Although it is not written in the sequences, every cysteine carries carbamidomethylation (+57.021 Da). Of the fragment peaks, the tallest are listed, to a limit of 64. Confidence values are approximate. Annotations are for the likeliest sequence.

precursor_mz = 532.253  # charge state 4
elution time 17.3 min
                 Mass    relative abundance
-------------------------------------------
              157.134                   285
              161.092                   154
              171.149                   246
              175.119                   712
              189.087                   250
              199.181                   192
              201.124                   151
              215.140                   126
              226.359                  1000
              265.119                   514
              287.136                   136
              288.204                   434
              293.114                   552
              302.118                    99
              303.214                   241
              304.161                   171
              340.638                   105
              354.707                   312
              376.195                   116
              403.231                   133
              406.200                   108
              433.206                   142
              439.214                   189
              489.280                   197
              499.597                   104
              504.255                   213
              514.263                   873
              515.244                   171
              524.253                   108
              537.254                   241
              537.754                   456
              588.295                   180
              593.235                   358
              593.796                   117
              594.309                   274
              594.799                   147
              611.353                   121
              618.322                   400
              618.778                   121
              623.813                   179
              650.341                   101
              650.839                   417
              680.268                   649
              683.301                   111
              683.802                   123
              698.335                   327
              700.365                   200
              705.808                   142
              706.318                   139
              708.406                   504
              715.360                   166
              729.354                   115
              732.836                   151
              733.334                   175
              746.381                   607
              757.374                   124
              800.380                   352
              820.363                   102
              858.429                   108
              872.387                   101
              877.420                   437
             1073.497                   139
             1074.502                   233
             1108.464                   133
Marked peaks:
| m/z | ion |
|---|---|
| 175.119 | y1 |
| 304.161 | y2 |
| 611.353 | y5 |
| 708.406 | y6 |
| 354.707 | y6 2+ |
| 588.295 | y11 2+ |
| 623.813 | y12 2+ |
| 287.136 | y2-NH3 |
Hits:
1. NQDTQHGVAN(+0.98)GASHPPPLER (confidence 75%)

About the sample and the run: The sample was taken from Homo sapiens. The sample: strain: MCF7; material: cells; extract: pan-14-3-3 immunoprecipitation. Cleavage enzyme: trypsin. Tandem mass spectra were obtained on Orbitrap Exploris 480 by means of HCD fragmentation.